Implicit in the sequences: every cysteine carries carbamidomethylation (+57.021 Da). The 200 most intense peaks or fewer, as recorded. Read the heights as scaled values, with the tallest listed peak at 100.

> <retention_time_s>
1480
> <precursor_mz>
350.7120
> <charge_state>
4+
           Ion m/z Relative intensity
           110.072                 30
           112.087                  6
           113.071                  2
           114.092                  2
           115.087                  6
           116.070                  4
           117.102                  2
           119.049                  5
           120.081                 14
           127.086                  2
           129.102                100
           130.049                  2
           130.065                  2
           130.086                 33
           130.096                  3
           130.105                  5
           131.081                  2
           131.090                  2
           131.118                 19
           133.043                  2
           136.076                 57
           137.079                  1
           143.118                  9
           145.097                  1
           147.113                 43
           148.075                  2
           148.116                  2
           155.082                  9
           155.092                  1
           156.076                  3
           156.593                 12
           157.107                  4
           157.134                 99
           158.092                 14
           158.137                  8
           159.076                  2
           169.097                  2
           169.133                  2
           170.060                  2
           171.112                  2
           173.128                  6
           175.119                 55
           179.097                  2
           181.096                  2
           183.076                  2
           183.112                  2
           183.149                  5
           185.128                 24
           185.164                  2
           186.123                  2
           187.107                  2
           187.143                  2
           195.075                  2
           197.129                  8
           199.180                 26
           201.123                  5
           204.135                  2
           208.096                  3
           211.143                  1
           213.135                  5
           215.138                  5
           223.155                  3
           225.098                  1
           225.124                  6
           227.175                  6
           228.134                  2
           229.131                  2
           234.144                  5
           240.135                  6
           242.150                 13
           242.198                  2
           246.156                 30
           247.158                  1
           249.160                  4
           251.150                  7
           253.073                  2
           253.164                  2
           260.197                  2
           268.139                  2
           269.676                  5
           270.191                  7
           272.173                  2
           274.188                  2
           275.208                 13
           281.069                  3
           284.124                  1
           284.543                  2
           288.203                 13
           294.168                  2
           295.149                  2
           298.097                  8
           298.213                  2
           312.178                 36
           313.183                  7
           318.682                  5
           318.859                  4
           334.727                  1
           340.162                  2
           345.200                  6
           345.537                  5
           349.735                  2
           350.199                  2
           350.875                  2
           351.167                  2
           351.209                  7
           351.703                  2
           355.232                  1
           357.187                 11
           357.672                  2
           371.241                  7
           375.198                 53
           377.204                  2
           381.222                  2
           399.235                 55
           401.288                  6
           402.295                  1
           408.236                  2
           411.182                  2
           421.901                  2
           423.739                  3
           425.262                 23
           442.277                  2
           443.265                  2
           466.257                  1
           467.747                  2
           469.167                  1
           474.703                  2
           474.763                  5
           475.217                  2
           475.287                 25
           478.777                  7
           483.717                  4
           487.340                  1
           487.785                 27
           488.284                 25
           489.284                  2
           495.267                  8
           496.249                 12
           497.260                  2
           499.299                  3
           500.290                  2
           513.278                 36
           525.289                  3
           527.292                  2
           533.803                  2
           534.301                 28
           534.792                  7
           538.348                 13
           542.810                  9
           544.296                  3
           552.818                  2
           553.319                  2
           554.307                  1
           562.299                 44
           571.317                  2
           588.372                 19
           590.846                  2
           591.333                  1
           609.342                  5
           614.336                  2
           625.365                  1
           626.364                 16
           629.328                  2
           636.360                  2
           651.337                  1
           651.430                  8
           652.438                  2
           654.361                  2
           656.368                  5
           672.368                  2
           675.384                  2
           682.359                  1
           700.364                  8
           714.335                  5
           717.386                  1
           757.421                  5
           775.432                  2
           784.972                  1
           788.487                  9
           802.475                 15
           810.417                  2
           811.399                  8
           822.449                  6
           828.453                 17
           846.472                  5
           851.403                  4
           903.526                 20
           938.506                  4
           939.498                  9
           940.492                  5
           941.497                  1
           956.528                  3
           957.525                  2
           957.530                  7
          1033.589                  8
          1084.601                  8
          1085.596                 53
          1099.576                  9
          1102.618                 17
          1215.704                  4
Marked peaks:
- imm R-NH3, 112.087
- y1-H2O, 129.102
- y1-NH3, 130.086
- y1, 147.113
- y1 iso1, 148.116
- a2, 157.134
- a2 iso1, 158.137
- b2, 185.128
- y2, 275.208
- b3, 298.213
- y5(2+), 345.200
- int ILQ, 355.232
- int TLR, 371.241
- int LRE-H2O, 381.222
- int LRE, 399.235
- int ATLR, 442.277
- y7-H2O(2+), 443.265
- y8-H2O(2+), 478.777
- y8(2+), 487.785
- y8(2+) iso1, 488.284
- y9-H2O(2+), 542.810
- b10-H2O(2+), 554.307
- y5-NH3, 672.368
- y6, 802.475
- y7, 903.526
- y8-NH3, 957.530
- y9-H2O, 1084.601
- y9-NH3, 1085.596
- y9, 1102.618
- y10, 1215.704
ID: AILQATLREEKK (high)
Intensity explained: 35%
Bond coverage: 8 of 11
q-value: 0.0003
Protein's organism: Homo sapiens

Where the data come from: In terms of species, the sample is from Homo sapiens. Recorded for this sample: strain: LN308 glioblastoma cell line; material: conditioned medium (secretome); medium: serum-free DMEM; extract: ethanol-precipitated proteins, tryptic digest. Proteolysis was carried out with trypsin. The experiment used Q Exactive as its mass spectrometer.